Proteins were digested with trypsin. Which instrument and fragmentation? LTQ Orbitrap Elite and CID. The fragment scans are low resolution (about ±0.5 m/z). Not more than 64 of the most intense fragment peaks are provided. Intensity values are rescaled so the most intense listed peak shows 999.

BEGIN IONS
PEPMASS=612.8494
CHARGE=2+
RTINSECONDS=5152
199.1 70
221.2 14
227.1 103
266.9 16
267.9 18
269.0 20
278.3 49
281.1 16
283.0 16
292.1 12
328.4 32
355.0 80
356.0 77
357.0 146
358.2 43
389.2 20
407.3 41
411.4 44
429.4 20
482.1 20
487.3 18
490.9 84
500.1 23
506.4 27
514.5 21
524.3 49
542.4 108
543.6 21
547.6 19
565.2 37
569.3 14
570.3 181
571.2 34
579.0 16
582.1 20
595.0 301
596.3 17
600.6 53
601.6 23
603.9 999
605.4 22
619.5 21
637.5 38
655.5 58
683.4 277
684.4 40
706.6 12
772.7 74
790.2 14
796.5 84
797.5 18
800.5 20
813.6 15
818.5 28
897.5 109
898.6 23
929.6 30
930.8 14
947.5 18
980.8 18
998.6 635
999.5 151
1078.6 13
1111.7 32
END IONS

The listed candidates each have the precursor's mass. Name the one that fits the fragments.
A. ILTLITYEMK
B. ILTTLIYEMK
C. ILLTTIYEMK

B - ILTTLIYEMK.

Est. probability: 0.99
Peaks accounted for:
precursor-H2O++ 603.9
y8+ 998.6
y5+ 683.4
y4+ 570.3
y8+ 13C 999.5
y7+ 897.5
b5+ 542.4
b2+ 227.1
y8-H2O++ 490.9
y6+ 796.5
a2+ 199.1
b6+ 655.5
b5-H2O+ 524.3
y2+ 278.3
b4-H2O+ 411.4
y3+ 407.3
y5+ 13C 684.4
b6-H2O+ 637.5
y4+ 13C 571.2
b3+ 328.4
y9+ 1111.7
b8-H2O+ 929.6
b7+ 818.5
y7+ 13C 898.6
b4+ 429.4
b7-H2O+ 800.5
b8+ 947.5
y6+ 13C 797.5
b8-H2O+ 13C 930.8
b9+ 1078.6